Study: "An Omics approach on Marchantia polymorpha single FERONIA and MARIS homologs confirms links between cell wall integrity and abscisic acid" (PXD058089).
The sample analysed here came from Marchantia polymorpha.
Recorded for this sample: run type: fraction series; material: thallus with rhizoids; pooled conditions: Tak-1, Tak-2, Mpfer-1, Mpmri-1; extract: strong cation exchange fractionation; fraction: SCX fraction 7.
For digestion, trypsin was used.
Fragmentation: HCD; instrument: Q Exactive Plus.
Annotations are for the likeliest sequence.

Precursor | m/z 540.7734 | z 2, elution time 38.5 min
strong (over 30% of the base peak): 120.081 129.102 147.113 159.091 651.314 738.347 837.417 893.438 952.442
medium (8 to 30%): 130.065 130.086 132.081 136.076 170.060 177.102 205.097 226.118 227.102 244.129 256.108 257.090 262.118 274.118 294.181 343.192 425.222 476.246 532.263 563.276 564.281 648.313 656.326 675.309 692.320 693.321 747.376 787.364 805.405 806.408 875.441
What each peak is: y1 +K 147.11, y2 +F 294.18, y3 +M 425.22, y5 +PE 651.31, y6 +S 738.35, y7 +V 837.42, y8 +D 952.44, b2 +KD 244.13, b6 656.33, b7 +M 787.36, y1-H2O 129.10, y1-NH3 130.09, b2-H2O 226.12, b2-NH3 227.10, precursor-NH3^2 532.26, immonium F 120.08
Match: KDVSPEMFK
ID confidence: 0.99
Other contenders: none found
Modifications: none
Precursor mass error: +0.1 ppm
Explained intensity: 53%
Bonds covered: 7 of 8